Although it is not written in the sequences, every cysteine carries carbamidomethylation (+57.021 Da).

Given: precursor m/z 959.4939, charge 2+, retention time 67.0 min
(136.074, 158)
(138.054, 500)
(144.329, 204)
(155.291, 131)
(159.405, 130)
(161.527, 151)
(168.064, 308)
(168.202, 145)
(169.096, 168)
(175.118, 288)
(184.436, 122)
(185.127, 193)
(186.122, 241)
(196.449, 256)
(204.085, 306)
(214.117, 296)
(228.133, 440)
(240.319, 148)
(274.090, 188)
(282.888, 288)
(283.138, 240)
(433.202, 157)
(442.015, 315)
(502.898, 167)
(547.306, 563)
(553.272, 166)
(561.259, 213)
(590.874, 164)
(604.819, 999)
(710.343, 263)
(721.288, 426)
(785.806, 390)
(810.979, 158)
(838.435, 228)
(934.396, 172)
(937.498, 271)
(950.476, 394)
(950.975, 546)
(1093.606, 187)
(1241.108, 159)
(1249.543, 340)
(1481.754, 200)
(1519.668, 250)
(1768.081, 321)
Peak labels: 136.074 [immonium Y] | 175.118 [y1] | 228.133 [b2] | 547.306 [y9++] | 553.272 [y4] | 604.819 [y10++] | 710.343 [b7] | 838.435 [y7] | 937.498 [y8] | 950.476 [p-H2O++] | 950.975 [p-NH3++] | 1093.606 [y9]
Rank 1: LNVGPNDDRVSVVQYSR
Probability: 90%
Close rivals: nothing close
Mods: none; Elemental formula: C81H132N26O28; Calculated mass: 1916.9704 Da; Intensity explained: 38%; Backbone bonds with an ion: 7 of 16; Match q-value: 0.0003; Measured neutral mass: 1916.973 Da

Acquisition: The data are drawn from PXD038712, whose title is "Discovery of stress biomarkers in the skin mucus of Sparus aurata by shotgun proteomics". Species: Sparus aurata. Recorded for this sample: material: skin mucus; treatment: hypoxia. The protease here was trypsin. Acquired on Q Exactive.